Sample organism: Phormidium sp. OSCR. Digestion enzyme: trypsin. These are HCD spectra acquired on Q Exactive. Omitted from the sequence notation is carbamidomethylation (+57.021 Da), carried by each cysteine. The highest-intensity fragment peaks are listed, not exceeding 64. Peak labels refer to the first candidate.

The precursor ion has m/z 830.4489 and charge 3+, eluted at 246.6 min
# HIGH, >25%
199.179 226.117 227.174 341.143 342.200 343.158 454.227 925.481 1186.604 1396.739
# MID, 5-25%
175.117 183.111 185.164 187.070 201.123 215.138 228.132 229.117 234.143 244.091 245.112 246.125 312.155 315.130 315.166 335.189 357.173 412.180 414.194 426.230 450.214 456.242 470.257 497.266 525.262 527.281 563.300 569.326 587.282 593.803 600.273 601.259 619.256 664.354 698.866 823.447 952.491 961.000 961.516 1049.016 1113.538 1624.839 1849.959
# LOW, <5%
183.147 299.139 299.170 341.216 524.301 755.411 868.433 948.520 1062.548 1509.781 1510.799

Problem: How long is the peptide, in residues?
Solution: A total of 23 residues.

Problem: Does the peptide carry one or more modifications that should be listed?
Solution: Negative.

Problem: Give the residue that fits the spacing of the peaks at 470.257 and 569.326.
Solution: It works out to 99.069, which fits valine (V) (residue mass 99.068).

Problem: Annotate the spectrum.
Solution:
1396.739 y12
199.179 a2
341.143 internal PQD
454.227 internal PQDI
342.200 b3
925.481 y16++
1186.604 y10
226.117 internal PQ
227.174 b2
343.158 internal DAGV
244.091 internal QD
357.173 internal QDI
412.180 internal APQD
228.132 internal AGV
335.189 y3
961.000 y17++
952.491 y8
470.257 b5
187.070 internal DA
593.803 y10++
229.117 internal LD
201.123 internal LD-CO
450.214 y4
1849.959 y16
569.326 b6
563.300 y5
698.866 y12++
823.447 y7
1624.839 y14
234.143 y2
299.170 internal AGVA
868.433 y15-NH3++
755.411 y13++

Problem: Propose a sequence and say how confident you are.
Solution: LLDAGVAPQDIPLPHEFILDTSK (99%)

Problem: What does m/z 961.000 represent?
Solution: m/z 961.000 is identified as y17++, representing the last 17 residues (APQDIPLPHEFILDTSK), charge 2+.

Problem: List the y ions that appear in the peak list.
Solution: y2, y3, y4, y5, y7, y8, y10, y12, y13, y14, y16 and y17.

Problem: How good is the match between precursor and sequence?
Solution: Referenced to the computed m/z of 830.4477, the error is +1.4 ppm.